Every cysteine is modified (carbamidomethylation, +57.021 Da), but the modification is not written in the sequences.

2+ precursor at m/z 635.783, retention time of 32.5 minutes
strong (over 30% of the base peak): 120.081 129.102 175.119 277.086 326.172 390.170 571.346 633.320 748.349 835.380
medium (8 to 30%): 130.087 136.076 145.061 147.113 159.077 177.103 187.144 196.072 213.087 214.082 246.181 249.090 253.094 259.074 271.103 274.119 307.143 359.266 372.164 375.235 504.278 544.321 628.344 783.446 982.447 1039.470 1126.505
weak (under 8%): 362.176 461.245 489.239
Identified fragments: y1 +R 175.12, y3 +TV 375.24, y4 +E 504.28, y5 +E 633.32, y6 +D 748.35, y7 +S 835.38, y8 +F 982.45, y9 +G 1039.47, y10 +S 1126.51, b2 +GS 145.06, b3-H2O 214.08, b4-H2O 271.10, F immonium 120.08
Interpretation: GSSGFSDEETVR
Est. probability: 99%
Runners-up: n/a
PTMs: none | Calculated monoisotopic mass: 1269.5473 Da | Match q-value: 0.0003 | Source protein: Transglycosylase, SLT family (TDE_2280, Q73KD8) | Location: 443-454 | Taxon: Treponema denticola | Residues whose order the peaks leave open: G1-S2, T10-V11

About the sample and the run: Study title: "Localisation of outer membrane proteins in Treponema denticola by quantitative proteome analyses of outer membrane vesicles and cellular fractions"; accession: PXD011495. Source species: Treponema denticola ATCC 35405. Sample details: strain: ATCC 35405. Proteins were digested with trypsin. MS/MS on Q Exactive, fragmentation by HCD.